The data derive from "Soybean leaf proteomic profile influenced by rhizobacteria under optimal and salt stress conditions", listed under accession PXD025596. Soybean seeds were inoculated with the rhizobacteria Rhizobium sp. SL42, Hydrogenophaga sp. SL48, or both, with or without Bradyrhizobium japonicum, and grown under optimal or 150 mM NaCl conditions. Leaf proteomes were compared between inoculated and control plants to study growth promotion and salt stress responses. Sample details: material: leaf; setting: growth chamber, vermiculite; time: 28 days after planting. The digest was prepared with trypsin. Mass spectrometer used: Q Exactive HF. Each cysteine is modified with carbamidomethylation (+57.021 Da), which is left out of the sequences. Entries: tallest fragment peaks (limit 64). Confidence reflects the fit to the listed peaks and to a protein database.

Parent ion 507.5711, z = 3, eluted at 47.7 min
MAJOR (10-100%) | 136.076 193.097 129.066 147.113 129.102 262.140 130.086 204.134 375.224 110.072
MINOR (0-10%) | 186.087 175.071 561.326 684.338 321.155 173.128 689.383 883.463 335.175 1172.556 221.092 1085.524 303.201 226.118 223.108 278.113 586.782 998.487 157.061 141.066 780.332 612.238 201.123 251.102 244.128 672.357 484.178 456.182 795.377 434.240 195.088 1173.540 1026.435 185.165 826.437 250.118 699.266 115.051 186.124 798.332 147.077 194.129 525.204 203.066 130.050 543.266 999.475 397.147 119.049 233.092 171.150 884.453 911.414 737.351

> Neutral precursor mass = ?
First m/z − 1.00728, then × 3: 1519.691 Da.

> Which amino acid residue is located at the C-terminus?
Lysine, K.

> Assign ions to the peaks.
147.113 -> y1 +K; 262.140 -> y2 +D; 375.224 -> y3 +L; 561.326 -> y5 +SV; 689.383 -> y6 +Q; 826.437 -> y7 +H; 883.463 -> y8 +G; 998.487 -> y9 +D; 1085.524 -> y10 +S; 543.266 -> y10 2+; 1172.556 -> y11 +S; 586.782 -> y11 2+; 129.066 -> b2 +AG; 186.087 -> b3 +G; 129.102 -> y1-H2O; 130.086 -> y1-NH3; 244.128 -> y2-H2O; 672.357 -> y6-NH3; 115.051 -> internal GG; 147.077 -> internal SS-CO; 157.061 -> internal SS-H2O; 175.071 -> internal SS; 193.097 -> internal GY-CO; 195.088 -> internal GH; 203.066 -> internal SD; 221.092 -> internal GY; 223.108 -> internal YS-CO; 233.092 -> internal YS-H2O; 251.102 -> internal YS; 278.113 -> internal GGY; 397.147 -> internal SDGH; 110.072 -> H immonium; 136.076 -> Y immonium

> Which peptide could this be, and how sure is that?
AGGYSSDGHQSVLDK
Match probability: 99%